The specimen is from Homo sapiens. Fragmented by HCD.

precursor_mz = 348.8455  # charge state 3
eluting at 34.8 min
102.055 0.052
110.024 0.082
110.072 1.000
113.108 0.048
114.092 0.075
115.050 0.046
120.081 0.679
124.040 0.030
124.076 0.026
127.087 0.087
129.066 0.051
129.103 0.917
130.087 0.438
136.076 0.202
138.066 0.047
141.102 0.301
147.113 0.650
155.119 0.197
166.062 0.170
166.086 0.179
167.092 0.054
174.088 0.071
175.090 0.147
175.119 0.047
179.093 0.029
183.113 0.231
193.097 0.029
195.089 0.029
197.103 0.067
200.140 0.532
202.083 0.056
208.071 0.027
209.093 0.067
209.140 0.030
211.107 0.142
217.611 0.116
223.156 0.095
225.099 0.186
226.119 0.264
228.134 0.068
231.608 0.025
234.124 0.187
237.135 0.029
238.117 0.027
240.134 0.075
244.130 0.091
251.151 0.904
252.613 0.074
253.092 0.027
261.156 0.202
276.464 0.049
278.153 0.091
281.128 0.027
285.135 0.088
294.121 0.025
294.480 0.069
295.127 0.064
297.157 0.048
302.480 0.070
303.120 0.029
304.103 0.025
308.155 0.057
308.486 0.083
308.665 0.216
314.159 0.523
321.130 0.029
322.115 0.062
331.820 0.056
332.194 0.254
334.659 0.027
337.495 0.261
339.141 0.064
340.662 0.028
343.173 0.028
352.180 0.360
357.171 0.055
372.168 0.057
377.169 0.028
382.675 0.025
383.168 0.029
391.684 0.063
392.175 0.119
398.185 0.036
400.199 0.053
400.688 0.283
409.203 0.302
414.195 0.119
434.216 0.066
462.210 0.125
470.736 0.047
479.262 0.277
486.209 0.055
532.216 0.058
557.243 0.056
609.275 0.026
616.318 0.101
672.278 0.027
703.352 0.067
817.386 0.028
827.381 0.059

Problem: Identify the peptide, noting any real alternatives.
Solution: NINSHFANK
Estimated probability: 99%
Next best: none found

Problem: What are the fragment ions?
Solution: 147.113 = y1+; 261.156 = y2+; 332.194 = y3+; 479.262 = y4+; 240.134 = y4++; 616.318 = y5+; 308.665 = y5++; 703.352 = y6+; 352.180 = y6++; 409.203 = y7++; 228.134 = b2+; 357.171 = b6++; 129.103 = y1-H2O+; 130.087 = y1-NH3+; 244.130 = y2-NH3+; 400.199 = y7-H2O++; 400.688 = y7-NH3++; 211.107 = b2-NH3+; 200.140 = a2+; 343.173 = prec-NH3+++; 174.088 = internal NS-CO; 197.103 = internal SH-CO; 202.083 = internal NS; 225.099 = internal SH; 285.135 = internal HF; 321.130 = internal NSH-H2O; 339.141 = internal NSH; 372.168 = internal SHF; 486.209 = internal NSHF; 110.072 = H immonium; 120.081 = F immonium

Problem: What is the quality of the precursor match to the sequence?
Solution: The calculated m/z equals 348.8456; accordingly, the error equals -0.2 ppm.

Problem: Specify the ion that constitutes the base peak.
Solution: Peak at m/z 110.072, assigned H immonium: the immonium ion of histidine.